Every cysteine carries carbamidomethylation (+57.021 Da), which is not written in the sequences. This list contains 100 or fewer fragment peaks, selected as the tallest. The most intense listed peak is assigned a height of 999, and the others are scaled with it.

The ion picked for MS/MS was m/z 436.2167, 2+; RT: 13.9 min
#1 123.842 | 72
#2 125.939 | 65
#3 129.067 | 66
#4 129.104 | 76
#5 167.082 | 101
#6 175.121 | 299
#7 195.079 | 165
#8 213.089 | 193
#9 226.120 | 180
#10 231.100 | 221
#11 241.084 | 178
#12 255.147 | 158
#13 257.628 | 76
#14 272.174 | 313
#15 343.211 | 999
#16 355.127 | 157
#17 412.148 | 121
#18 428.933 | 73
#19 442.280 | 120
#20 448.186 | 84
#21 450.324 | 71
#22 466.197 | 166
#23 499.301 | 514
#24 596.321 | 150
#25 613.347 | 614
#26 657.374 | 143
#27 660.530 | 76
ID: EENGVAPR - almost certain
Chemical formula: C35H58N12O14; Calculated monoisotopic mass: 870.4195 Da; Precursor mass error: -0.8 ppm; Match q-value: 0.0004; Protein: Eukaryotic translation initiation factor 3 subunit C (LOC113503061, A0A7E5WK01); Protein positions: 94-101; Taxon: Trichoplusia ni; Residues whose order the peaks leave open: none
Peak labels: 175.121 is y1, 231.100 is a2, 241.084 is b2-H2O, 255.147 is y2-NH3, 272.174 is y2, 343.211 is y3, 355.127 is b3-H2O, 412.148 is b4-H2O, 442.280 is y4, 499.301 is y5, 596.321 is y6-NH3, 613.347 is y6

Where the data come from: Species sampled: Trichoplusia ni. The sample: strain: High Five cells; material: purified recombinant human UBR4/KCMF1/CALM1 complex with copurified insect proteins; extract: HisTrap affinity and size-exclusion purification. Protein cleavage by trypsin. The measurements used Orbitrap Exploris 480 as the mass spectrometer and HCD for fragmentation.